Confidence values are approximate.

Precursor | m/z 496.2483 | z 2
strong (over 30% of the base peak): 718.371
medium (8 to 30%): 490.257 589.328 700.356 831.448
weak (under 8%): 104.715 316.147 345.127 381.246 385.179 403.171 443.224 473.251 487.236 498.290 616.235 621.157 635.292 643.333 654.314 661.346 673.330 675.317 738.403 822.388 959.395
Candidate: C[+57.0215]IEVSVER (prob. 0.99)
Chemical formula: C40H70N12O15S | Calculated mass: 990.4804 Da | Explained intensity: 82% | Bonds covered: 4 of 7 | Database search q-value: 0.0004
Assigned peaks:
y4 490.257
y5 589.328
y6 718.371
y7 831.448
b3 403.171
y6-H2O 700.356
parent-H2O 2+ 487.236
internal EVS 316.147

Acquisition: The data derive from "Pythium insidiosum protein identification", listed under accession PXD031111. Species sampled: Pythium sp. PV So7. Conditions of this sample: strain: Pi-S; material: cell-free culture filtrate; medium: Sabouraud dextrose broth; time: 7 days; treatment: 37 °C (body temperature). Digestion of the proteins employed trypsin. Mass spectrometer used: Bruker Daltonics micrOTOF series.